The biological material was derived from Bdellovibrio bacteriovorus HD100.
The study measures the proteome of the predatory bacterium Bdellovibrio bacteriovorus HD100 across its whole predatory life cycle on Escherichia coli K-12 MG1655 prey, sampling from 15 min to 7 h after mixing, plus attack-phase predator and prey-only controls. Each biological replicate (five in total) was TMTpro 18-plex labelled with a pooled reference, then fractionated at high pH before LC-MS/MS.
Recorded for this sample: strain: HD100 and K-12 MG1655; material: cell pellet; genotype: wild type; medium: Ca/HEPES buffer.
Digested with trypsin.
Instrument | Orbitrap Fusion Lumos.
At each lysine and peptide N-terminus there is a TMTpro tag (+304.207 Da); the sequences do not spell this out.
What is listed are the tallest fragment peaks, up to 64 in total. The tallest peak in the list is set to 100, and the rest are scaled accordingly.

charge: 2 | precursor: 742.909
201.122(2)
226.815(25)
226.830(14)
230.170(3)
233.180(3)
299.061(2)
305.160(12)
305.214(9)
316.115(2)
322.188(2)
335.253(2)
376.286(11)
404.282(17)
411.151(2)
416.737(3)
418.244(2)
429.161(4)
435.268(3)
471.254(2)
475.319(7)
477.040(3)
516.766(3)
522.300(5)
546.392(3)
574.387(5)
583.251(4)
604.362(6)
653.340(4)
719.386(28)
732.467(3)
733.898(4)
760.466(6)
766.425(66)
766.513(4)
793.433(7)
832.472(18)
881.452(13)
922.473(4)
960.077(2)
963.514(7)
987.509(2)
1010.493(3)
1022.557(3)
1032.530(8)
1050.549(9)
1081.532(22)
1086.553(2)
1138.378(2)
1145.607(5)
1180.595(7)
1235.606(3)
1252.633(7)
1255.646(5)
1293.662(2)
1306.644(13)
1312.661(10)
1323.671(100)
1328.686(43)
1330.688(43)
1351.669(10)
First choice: VAEDLMSLFR
Conf.: 0.99
Molecular formula: C60[13C]7H110N14[15N]2O19S
Intensity explained: 43%
From protein: DUF366 domain-containing protein (Bd2230, Q6MKZ6)
Position in protein: 165-174
Observed mass: 1483.803 Da
Fragment annotation:
201.12 → SL internal
305.16 → y2-17
305.21 → whole tag
316.12 → AED internal
322.19 → y2
376.29 → a1
404.28 → b1
418.24 → y3-17
435.27 → y3
475.32 → b2
522.30 → y4
604.36 → b3
653.34 → y5
719.39 → b4
733.90 → prec-18^2
766.43 → y6
832.47 → b5
881.45 → y7
963.51 → b6
1010.49 → y8
1032.53 → b7-18
1050.55 → b7
1081.53 → y9
1145.61 → b8-18